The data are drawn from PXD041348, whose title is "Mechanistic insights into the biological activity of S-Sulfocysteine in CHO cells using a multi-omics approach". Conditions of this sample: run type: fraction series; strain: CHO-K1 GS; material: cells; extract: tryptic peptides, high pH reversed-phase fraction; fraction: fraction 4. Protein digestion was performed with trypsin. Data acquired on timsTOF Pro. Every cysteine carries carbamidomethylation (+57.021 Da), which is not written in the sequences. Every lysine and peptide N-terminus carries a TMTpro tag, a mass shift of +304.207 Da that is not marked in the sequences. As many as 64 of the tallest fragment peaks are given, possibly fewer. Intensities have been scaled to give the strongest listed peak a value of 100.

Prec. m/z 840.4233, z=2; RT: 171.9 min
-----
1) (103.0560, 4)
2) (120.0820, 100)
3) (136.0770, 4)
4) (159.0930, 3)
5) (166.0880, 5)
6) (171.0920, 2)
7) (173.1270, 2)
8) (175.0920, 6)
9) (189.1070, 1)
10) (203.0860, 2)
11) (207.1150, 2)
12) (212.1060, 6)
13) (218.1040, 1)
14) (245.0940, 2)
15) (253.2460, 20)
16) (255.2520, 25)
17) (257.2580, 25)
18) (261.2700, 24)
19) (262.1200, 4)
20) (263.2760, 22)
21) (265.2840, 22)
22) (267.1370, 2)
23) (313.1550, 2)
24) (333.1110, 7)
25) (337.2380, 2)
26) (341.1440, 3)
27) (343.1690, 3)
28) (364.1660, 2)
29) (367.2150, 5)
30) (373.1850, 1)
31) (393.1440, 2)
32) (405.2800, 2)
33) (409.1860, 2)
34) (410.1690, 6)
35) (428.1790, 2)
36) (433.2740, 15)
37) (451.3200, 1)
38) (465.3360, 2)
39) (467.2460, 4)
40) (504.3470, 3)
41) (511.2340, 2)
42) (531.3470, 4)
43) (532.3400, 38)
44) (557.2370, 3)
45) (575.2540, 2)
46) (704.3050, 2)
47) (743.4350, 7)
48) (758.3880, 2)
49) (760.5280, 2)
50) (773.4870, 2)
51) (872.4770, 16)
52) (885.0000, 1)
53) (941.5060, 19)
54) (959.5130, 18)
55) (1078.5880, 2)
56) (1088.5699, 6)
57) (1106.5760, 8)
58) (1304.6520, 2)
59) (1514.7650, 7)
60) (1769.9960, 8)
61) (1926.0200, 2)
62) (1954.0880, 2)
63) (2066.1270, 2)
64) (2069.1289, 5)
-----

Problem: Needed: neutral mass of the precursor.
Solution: Computed: 1678.832 Da. Method: (m/z − 1.00728) × 2.

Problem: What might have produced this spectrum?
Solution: {"QVPNESFFNFF": "very high, 99%"}

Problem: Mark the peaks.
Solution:
166.0880 y1 +F
313.1550 y2 +F
433.2740 b1 +Q
532.3400 b2 +V
743.4350 b4 +PN
872.4770 b5 +E
959.5130 b6 +S
1106.5760 b7 +F
1514.7650 b10 +FNF
409.1860 y3-H2O
410.1690 y3-NH3
557.2370 y4-NH3
704.3050 y5-NH3
941.5060 b6-H2O
1088.5699 b7-H2O
405.2800 a1
504.3470 a2
1078.5880 a7
262.1200 internal FN
341.1440 internal PNE
428.1790 internal PNES
120.0820 immonium F

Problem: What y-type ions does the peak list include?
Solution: y1 and y2.